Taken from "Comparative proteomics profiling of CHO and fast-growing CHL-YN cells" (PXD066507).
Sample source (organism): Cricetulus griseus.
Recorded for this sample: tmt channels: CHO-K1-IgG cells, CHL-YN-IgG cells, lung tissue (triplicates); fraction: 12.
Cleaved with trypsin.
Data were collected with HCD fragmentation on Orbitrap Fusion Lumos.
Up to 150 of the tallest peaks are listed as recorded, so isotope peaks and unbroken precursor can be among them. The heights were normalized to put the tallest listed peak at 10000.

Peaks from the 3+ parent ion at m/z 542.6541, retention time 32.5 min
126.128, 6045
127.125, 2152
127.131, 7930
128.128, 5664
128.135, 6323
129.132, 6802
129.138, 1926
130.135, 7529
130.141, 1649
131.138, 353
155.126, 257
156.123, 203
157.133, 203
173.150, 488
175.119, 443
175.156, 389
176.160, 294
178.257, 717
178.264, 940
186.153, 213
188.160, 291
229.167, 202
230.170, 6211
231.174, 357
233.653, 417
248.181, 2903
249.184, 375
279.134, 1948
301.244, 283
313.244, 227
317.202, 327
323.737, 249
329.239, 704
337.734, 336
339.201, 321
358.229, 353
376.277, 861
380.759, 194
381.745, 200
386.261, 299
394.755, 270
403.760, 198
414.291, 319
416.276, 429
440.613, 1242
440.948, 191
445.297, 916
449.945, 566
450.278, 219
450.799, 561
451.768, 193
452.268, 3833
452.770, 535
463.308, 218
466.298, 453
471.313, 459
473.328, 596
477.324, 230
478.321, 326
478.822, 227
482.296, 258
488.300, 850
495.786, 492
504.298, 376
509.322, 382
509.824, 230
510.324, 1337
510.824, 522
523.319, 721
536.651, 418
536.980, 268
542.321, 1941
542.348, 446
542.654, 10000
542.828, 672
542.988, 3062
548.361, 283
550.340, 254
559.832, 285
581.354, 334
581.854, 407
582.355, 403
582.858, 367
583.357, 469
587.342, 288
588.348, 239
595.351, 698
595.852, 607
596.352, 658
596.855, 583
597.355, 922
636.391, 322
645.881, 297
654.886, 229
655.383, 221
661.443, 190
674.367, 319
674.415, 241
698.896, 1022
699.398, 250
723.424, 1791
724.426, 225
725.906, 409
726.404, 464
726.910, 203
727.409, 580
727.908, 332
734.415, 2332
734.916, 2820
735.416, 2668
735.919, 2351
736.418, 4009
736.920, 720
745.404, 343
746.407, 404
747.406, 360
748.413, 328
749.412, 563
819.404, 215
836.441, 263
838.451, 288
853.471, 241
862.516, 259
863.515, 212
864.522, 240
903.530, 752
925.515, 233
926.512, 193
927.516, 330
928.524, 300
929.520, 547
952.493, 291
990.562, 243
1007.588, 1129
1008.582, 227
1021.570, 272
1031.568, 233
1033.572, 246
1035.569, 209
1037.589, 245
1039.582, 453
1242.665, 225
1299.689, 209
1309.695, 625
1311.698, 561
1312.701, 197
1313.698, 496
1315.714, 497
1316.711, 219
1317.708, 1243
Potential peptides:
1. [TMT6plex]-SK[TMT6plex]NDSK[TMT6plex]PY | high, 99%
Elemental formula: C64[13C]12H123N14[15N]3O21
Intensity explained: 54%
Bonds covered: 6 of 7
Measured neutral mass: 1624.940 Da
Residues whose order the peaks leave open: P7-Y8
Fragment matches: 126.128: reporter, 127.125: reporter, 127.131: reporter, 128.128: reporter, 128.135: reporter, 129.132: reporter, 129.138: reporter, 130.135: reporter, 130.141: reporter, 131.138: reporter, 230.170: tag ion, 231.174: tag ion isotope, 279.134: y2, 317.202: b1, 337.734: b2++, 394.755: b3++, 452.268: b4++, 452.770: b4++ isotope, 495.786: b5++, 536.651: precursor-H2O+++, 536.980: precursor-H2O+++ isotope, 542.654: precursor+++, 542.988: precursor+++ isotope, 636.391: y3, 674.415: b6++, 723.424: y4, 724.426: y4 isotope, 838.451: y5, 903.530: b4, 952.493: y6, 990.562: b5